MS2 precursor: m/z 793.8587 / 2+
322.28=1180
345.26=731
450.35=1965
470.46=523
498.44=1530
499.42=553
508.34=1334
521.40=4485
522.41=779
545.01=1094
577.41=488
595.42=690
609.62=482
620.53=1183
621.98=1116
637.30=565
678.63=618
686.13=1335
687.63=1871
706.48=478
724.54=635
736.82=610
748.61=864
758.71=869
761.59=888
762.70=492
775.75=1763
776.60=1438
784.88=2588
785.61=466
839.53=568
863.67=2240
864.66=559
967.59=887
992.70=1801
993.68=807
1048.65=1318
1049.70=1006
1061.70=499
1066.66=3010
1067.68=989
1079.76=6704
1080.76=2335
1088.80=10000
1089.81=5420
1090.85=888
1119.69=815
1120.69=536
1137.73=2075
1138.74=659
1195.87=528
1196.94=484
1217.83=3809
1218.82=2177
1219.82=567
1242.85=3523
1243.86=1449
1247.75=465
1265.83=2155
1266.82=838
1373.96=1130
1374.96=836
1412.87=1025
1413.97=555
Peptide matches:
1) DTGAYSEDQVAQFR: very high
Chemical formula: C67H99N19O26; Monoisotopic mass: 1585.7009 Da; Precursor mass error: +1.2 ppm; Intensity explained: 58%; Precursor neutral mass: 1585.703 Da; Order not fixed by the main ion series: G3-A4
Peak assignments:
322.28,y2
345.26,b4
450.35,y3
508.34,b5
521.40,y4
522.41,y4 13C
577.41,b6-H2O
595.42,b6
620.53,y5
621.98,y10^2+
686.13,y12^2+
706.48,b7-H2O
724.54,b7
736.82,y13^2+
748.61,y6
784.88,precursor-H2O^2+
839.53,b8
863.67,y7
864.66,y7 13C
967.59,b9
992.70,y8
993.68,y8 13C
1048.65,b10-H2O
1061.70,y9-H2O
1066.66,b10
1067.68,b10 13C
1079.76,y9
1080.76,y9 13C
1119.69,b11-H2O
1137.73,b11
1138.74,b11 13C
1242.85,y10
1243.86,y10 13C
1247.75,b12-H2O
1265.83,b12
1266.82,b12 13C
1412.87,b13
1413.97,b13 13C

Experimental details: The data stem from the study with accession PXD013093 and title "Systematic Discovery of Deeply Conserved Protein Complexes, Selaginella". This one is from Selaginella moellendorffii. Recorded for this sample: run type: fraction series; material: green tissue; extract: native protein extract, size exclusion chromatography; fraction: SEC fraction 20. Proteins were proteolysed with trypsin. Instrument for these spectra: Orbitrap Fusion Lumos. Fragments were measured at unit resolution, so match them within 0.5 m/z.